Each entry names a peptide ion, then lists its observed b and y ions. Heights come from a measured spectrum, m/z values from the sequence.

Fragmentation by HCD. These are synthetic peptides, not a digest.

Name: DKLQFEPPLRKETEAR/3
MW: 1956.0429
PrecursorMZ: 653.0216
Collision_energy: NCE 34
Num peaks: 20
175.119 27 y1
244.129 32 b2
246.156 43 y2
357.213 20 b3
375.199 1 y3
445.246 1 y7²⁺
476.246 6 y4
485.272 3 b4
501.788 1 y8²⁺
550.315 3 y9²⁺
598.841 100 y10²⁺
663.362 12 y11²⁺
733.384 4 y6
736.896 43 y12²⁺
761.383 2 b6
791.933 7 b13²⁺
800.926 51 y13²⁺
856.454 1 b14²⁺
857.468 42 y14²⁺
955.488 12 b8

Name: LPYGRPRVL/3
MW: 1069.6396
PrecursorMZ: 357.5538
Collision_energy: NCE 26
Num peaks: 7
132.102 5 y1
211.144 1 b2
349.227 5 y6²⁺
430.759 24 y7²⁺
470.280 2 b8²⁺
479.285 100 y8²⁺
484.324 3 y4

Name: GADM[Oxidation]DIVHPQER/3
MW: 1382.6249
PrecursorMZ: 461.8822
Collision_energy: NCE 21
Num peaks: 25
129.066 21 b2
175.119 1 y1
244.093 8 b3
265.140 6 y4²⁺
304.162 1 y2
333.670 5 y5²⁺
383.204 6 y6²⁺
391.128 2 b4
428.187 2 b8²⁺
432.220 1 y3
439.746 7 y7²⁺
497.259 26 y8²⁺
506.155 1 b5
529.273 14 y4
570.777 26 y9²⁺
605.264 1 b11²⁺
628.290 100 y10²⁺
663.809 1 y11²⁺
666.332 6 y5
718.308 1 b7
765.400 3 y6
855.367 1 b8
878.484 1 y7
952.419 1 b9
993.511 1 y8

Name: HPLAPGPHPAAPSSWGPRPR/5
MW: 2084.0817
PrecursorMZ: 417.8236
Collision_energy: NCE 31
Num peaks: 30
175.119 44 y1
235.119 68 b2
272.172 14 y2
291.677 11 y5²⁺
335.687 2 b7²⁺
347.186 22 y9³⁺
348.203 50 b3
384.717 20 y6²⁺
404.217 28 b8²⁺
419.240 40 b4
426.895 7 y12³⁺
428.233 47 y7²⁺
452.743 5 b9²⁺
471.749 100 y8²⁺
472.581 7 y13³⁺
488.262 36 b10²⁺
520.275 74 y9²⁺
523.780 26 b11²⁺
523.939 12 y15³⁺
555.794 18 y10²⁺
556.290 49 y16³⁺
573.314 13 b6
591.312 16 y11²⁺
639.839 73 y12²⁺
659.339 33 b14²⁺
670.367 6 b7
708.368 5 y13²⁺
785.405 4 y15²⁺
807.426 5 b8
942.490 3 y8

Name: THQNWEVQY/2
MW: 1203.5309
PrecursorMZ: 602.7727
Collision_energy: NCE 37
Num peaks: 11
182.081 74 y1
239.114 100 b2
310.140 15 y2
334.151 8 b5²⁺
367.172 69 b3
398.672 4 b6²⁺
481.215 66 b4
538.251 10 y4
667.295 82 b5
796.337 89 b6
895.406 17 b7

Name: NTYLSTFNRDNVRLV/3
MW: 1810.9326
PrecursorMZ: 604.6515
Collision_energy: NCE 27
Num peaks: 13
118.086 1 y1
216.098 17 b2
379.161 9 b3
436.259 1 y7²⁺
492.245 1 b4
493.281 1 y8²⁺
566.815 7 y9²⁺
600.383 2 y5
617.339 12 y10²⁺
660.855 76 y11²⁺
717.397 88 y12²⁺
798.928 100 y13²⁺
849.452 7 y14²⁺

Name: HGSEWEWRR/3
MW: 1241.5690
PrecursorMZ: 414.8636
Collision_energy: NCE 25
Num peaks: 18
166.114 1 y2²⁺
175.119 8 y1
195.088 8 b2
259.153 31 y3²⁺
282.120 1 b3
299.124 1 b5²⁺
323.675 1 y4²⁺
331.220 1 y2
411.162 10 b4
416.714 19 y5²⁺
481.236 1 y6²⁺
517.299 2 y3
524.752 14 y7²⁺
534.736 5 b8²⁺
553.262 100 y8²⁺
597.242 4 b5
646.342 1 y4
726.284 7 b6

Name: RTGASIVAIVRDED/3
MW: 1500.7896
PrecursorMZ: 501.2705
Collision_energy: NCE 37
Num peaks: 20
134.045 13 y1
158.092 1 b3²⁺
237.127 1 b5²⁺
293.669 1 b6²⁺
315.178 1 b3
343.203 2 b7²⁺
373.688 1 y6²⁺
378.114 1 y3
386.215 4 b4
473.247 61 b5
534.215 14 y4
586.331 100 b6
620.362 3 b12²⁺
633.284 59 y5
685.399 31 b7
746.368 49 y6
756.436 19 b8
817.405 78 y7
869.520 2 b9
916.473 14 y8